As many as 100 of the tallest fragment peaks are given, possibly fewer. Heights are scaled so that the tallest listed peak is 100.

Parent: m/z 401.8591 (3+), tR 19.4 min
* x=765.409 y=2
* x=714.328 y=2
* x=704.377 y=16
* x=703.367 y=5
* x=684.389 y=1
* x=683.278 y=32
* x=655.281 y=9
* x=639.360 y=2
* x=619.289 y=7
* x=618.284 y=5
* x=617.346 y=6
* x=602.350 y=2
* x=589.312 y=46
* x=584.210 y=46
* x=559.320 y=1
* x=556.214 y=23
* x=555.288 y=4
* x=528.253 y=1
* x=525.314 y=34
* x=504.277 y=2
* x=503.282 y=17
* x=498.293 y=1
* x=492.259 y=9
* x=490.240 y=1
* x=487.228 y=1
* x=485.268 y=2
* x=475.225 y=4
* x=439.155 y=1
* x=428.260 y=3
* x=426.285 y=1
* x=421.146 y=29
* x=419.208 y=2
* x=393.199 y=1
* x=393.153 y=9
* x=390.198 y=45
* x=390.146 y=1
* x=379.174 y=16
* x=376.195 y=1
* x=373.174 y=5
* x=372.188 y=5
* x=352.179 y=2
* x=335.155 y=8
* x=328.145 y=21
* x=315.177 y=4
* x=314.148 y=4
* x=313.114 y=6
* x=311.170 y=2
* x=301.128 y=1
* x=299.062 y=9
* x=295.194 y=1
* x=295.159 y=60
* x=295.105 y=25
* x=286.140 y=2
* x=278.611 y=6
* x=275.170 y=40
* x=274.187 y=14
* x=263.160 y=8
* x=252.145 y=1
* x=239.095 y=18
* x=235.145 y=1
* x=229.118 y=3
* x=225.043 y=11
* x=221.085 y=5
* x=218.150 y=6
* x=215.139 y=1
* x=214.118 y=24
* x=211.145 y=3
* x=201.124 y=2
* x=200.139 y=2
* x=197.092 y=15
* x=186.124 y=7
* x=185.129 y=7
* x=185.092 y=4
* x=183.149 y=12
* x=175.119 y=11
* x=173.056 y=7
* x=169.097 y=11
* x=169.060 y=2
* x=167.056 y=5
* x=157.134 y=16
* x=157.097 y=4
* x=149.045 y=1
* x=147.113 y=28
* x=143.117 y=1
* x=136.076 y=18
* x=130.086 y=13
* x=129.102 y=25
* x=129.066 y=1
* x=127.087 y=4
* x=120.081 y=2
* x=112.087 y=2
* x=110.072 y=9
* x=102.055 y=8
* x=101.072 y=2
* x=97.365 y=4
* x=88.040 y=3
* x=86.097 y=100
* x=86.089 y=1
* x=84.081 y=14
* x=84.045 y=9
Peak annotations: 147.113: y1 | 218.150: y2 | 275.170: y3 | 390.198: y4 | 503.282: y5 | 252.145: y5++ | 602.350: y6 | 765.409: y7 | 439.155: b4 | 129.102: y1-H2O | 130.086: y1-NH3 | 200.139: y2-H2O | 201.124: y2-NH3 | 372.188: y4-H2O | 373.174: y4-NH3 | 485.268: y5-H2O | 169.060: b2-H2O | 421.146: b4-H2O | 584.210: b5-H2O | 683.278: b6-H2O | 102.055: a1 | 286.140: internal IDG | 84.045: E-H2O immonium | 84.081: K-NH3 immonium | 86.097: L/I immonium | 88.040: D immonium | 110.072: H immonium | 136.076: Y immonium
Candidates:
1. EGDHYVIDGAK, probability 99%
Modified residues: none
Molecular formula: C52H78N14O19
Monoisotopic mass: 1202.5568 Da
Precursor mass error: -1.1 ppm
Cleavages seen: 7 of 10
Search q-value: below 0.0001
From protein: 3-sulfinopropanoyl-CoA desulfinase (Pden_2906, A1B646)
Protein positions: 142-152
Protein's organism: Paracoccus denitrificans
Precursor neutral mass: 1202.555 Da
Probable co-eluting peptide: VNPIGM[Oxidation]R (2+), giving 175.119: y1 | 214.118: b2 | 311.170: b3 | 379.174: y3 | 492.259: y4 | 589.312: y5

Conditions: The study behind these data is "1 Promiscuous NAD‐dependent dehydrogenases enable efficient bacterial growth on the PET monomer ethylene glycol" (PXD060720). Species: Paracoccus denitrificans SD1. Conditions of this sample: material: cells. Enzymatic digestion was performed using trypsin. The instrument in this experiment was Orbitrap Exploris 480; ions were fragmented by HCD.